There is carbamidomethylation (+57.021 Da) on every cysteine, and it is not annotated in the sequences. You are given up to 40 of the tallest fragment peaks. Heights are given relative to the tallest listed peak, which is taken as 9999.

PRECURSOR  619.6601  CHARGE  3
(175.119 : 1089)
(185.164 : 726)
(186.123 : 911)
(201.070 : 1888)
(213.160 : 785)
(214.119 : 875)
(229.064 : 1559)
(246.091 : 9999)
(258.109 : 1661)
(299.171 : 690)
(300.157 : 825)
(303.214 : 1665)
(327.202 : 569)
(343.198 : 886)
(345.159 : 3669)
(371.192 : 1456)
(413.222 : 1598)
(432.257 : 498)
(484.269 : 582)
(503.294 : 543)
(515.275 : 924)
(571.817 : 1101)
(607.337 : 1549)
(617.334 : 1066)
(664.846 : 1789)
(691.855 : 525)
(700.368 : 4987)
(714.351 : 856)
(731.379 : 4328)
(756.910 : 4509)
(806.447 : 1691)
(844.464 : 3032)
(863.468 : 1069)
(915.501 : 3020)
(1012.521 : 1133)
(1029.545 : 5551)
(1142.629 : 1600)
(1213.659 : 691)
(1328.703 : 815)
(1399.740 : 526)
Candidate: MNVLADALNAINNAEKR
Estimated probability: 0.99
PTMs: none | Molecular formula: C77H133N25O26S | Monoisotopic mass: 1855.9574 Da | Mass error: +0.6 ppm | Share of listed intensity explained: 93% | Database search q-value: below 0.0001
Assignments:
175.12 → y1+
185.16 → VL-CO internal
186.12 → NV-CO internal
213.16 → VL internal
214.12 → NV internal
229.06 → b2-NH3+
246.09 → b2+
258.11 → ADA internal
299.17 → ALN internal
300.16 → LAD internal
303.21 → y2+
327.20 → NVL internal
345.16 → b3+
371.19 → LADA internal
432.26 → y3+
503.29 → y4+
515.28 → y9++
571.82 → y10++
607.34 → y11++
617.33 → y5+
664.85 → y12++
691.86 → y13-NH3++
700.37 → y13++
714.35 → y6-NH3+
731.38 → y6+
756.91 → y14++
806.45 → y15++
844.46 → y7+
863.47 → y16++
915.50 → y8+
1012.52 → y9-NH3+
1029.55 → y9+
1142.63 → y10+
1213.66 → y11+
1328.70 → y12+
1399.74 → y13+

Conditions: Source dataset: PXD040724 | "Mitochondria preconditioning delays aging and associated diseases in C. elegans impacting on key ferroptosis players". The material is from Caenorhabditis elegans. About 4000 worms per sample lysed with a TissueLyser II, in-solution tryptic digestion, micro-SPE clean-up, LC-MS/MS on a Q Exactive. Proteins were proteolysed with trypsin. Acquired on Q Exactive.